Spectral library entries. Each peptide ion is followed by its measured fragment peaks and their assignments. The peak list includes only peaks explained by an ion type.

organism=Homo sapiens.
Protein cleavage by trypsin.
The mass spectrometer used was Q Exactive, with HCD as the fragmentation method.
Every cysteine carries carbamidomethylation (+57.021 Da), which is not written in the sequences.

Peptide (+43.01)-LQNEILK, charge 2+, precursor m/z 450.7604
m=129.102 i=1.00 = a1
m=130.086 i=0.25 = y1-NH3
m=147.113 i=0.39 = y1
m=157.097 i=0.26 = b1
m=226.082 i=0.06 = internal NE-H2O
m=242.186 i=0.06 = y2-H2O
m=243.109 i=0.05 = internal QN
m=244.093 i=0.17 = internal NE
m=260.197 i=0.33 = y2
m=268.129 i=0.06 = b2-NH3
m=285.156 i=0.07 = b2
m=357.176 i=0.21 = internal NEI
m=363.710 i=0.03 = y6-H2O^2
m=372.151 i=0.19 = internal QNE
m=373.280 i=0.14 = y3
m=470.261 i=0.05 = internal NEIL
m=485.236 i=0.09 = internal QNEI
m=511.215 i=0.03 = b4-NH3
m=528.242 i=0.03 = b4
m=599.339 i=0.07 = y5-NH3
m=616.366 i=0.65 = y5
m=726.414 i=0.09 = y6-H2O
m=727.398 i=0.38 = y6-NH3
m=744.424 i=0.42 = y6
Posterior probability: 85%